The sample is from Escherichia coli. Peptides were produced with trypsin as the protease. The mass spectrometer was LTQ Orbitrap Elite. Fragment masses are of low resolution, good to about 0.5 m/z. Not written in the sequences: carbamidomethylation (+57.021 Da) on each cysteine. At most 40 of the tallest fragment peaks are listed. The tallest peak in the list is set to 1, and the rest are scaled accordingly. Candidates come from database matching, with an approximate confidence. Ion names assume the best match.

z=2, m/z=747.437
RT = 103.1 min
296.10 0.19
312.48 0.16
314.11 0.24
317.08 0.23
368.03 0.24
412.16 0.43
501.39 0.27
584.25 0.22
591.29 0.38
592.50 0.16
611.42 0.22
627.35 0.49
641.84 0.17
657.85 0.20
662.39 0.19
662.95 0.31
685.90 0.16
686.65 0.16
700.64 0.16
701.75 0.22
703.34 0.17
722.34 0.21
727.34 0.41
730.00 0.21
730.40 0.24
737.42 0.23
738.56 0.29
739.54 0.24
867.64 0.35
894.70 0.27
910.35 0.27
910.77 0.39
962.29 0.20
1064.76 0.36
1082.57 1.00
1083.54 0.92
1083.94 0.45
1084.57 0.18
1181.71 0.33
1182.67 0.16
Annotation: 317.08 -> y3, 412.16 -> b5, 501.39 -> y5, 584.25 -> b7, 591.29 -> y12++, 611.42 -> y6-H2O, 627.35 -> y13++, 662.39 -> y14++, 738.56 -> prec-H2O++, 910.77 -> y9, 1064.76 -> b12, 1082.57 -> y11, 1181.71 -> y12, 1182.67 -> y12 isotope
Peptide call: AVAAVN[Deamidated]GPIAQALIGK
Match probability: 99%
Modifications: deamidation on N6
Chemical formula: C67H116N18O20
Theoretical neutral mass: 1492.8613 Da
Source protein: Enolase (eno, P0A6Q1)
Position in protein: 67-82
Taxon: Escherichia coli
Observed mass: 1492.859 Da
Residues the ladder does not order: A1-V2, N6-G7, P8-Q11, I14-K16